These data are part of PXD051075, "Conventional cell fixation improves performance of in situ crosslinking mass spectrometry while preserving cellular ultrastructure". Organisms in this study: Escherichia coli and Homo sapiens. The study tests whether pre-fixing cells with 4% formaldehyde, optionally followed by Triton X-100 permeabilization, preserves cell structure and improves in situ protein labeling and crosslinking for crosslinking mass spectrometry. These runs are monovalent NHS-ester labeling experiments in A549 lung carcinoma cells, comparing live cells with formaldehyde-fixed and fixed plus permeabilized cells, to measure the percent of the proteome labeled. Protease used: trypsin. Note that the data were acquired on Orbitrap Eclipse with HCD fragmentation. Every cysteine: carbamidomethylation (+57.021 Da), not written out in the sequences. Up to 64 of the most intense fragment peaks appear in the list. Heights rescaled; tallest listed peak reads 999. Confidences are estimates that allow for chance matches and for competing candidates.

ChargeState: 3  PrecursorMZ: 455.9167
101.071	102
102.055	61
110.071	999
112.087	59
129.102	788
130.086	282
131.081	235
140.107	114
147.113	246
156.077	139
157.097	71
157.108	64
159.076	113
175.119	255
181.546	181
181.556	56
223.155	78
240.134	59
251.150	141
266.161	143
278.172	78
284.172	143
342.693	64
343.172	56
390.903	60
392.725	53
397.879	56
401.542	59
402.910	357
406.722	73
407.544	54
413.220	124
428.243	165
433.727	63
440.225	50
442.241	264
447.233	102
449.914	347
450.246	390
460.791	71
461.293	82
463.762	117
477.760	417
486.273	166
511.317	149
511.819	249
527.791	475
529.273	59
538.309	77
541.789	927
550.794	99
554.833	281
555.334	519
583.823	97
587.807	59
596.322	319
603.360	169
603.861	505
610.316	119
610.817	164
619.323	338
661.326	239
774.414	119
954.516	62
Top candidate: RRLEEQAAQHK, probability 99%
Backbone bonds with an ion: 8 of 10
Taxon: Homo sapiens
Neutral mass: 1364.728 Da
Residues whose order the peaks leave open: L3-E4
Peak assignments: {"imm. H": 110.071, "b9++": 541.789, "y1-H2O": 129.102, "b4": 555.334, "b8++": 477.760, "precursor-H2O+++ isotope": 450.246, "precursor-H2O+++": 449.914, "y1-NH3": 130.086, "b7++": 442.241, "y1": 147.113, "b10++ isotope": 610.817, "y2-H2O": 266.161, "y2": 284.172, "b10++": 610.316, "imm. Q": 101.071, "b4++": 278.172, "b4-NH3": 538.309, "b6++": 406.722, "b5++": 342.693, "b2++": 157.108, "b7-NH3++": 433.727, "b8": 954.516, "imm. E": 102.055, "imm. R-NH3": 112.087}